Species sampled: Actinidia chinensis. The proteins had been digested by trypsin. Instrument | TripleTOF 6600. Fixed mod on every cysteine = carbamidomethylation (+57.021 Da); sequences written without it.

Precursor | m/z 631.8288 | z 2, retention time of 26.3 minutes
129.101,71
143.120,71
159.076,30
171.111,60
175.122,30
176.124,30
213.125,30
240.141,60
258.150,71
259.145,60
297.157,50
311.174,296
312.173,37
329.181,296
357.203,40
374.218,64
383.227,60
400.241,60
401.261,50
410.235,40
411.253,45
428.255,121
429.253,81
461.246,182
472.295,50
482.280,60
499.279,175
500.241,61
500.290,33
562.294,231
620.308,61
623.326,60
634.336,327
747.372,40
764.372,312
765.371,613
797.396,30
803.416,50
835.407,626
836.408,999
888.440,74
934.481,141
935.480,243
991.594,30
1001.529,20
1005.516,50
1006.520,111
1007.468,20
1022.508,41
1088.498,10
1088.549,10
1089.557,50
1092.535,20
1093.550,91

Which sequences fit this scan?
GLSAVAMATSAQR
Est. probability: 99%
Other contenders: -

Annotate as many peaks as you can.
* 835.407 = y8
* 764.372 = y7
* 311.174 = b4-H2O
* 329.181 = b4
* 562.294 = y5
* 461.246 = y4
* 499.279 = b6
* 934.481 = y9
* 428.255 = b5
* 143.120 = a2
* 374.218 = y3
* 171.111 = b2
* 623.326 = prec-NH3++
* 1005.516 = y10
* 410.235 = b5-H2O
* 159.076 = internal SA
* 175.122 = y1
* 1092.535 = y11
* 1088.549 = b12